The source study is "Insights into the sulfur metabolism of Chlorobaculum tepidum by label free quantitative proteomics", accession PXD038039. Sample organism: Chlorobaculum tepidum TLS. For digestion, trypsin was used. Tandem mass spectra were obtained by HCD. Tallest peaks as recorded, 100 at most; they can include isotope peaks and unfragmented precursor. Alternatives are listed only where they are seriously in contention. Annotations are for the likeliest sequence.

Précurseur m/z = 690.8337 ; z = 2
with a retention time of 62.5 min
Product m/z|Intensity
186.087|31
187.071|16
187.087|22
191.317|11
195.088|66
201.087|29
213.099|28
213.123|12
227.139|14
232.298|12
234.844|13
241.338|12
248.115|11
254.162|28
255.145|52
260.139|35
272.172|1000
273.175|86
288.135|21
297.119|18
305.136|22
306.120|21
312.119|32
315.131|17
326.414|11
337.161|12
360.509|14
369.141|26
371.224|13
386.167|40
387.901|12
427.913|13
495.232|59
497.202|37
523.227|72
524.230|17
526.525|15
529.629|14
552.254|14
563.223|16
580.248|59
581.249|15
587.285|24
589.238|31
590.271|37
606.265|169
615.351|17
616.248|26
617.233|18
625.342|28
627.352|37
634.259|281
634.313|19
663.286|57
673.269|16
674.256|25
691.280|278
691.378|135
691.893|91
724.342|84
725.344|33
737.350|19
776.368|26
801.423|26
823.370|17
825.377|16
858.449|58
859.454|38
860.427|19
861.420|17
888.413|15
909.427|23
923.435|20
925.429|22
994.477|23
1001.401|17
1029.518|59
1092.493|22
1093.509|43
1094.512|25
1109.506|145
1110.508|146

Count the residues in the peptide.
13 amino acid residues.

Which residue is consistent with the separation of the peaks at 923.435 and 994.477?
They sit 71.042 apart, and that matches alanine (A) (residue mass 71.037).

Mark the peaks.
- 272.172: y2
- 801.423: y7
- 858.449: y8
- 201.087: b2
- 386.167: b4
- 523.227: b5
- 580.248: b6
- 776.368: b8
- 923.435: b9
- 994.477: b10
- 1109.506: b11
- 254.162: y2-18
- 255.145: y2-17
- 369.141: b4-17
- 563.223: b6-17
- 495.232: a5
- 552.254: a6
- 186.087: GQ internal
- 187.071: EG internal
- 195.088: HG internal
- 297.119: EGQ-18 internal
- 315.131: EGQ internal
- 273.175: y2 iso1
- 524.230: b5 iso1
- 581.249: b6 iso1
- 859.454: y8 iso1
- 1110.508: b11 iso1

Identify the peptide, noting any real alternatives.
AEGQHGPVFADPR - 0.99

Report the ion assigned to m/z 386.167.
m/z 386.167 = b4; the first 4 residues (AEGQ), charge 1+.

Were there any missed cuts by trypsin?
Zero missed sites.

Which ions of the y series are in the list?
y2, y7 and y8.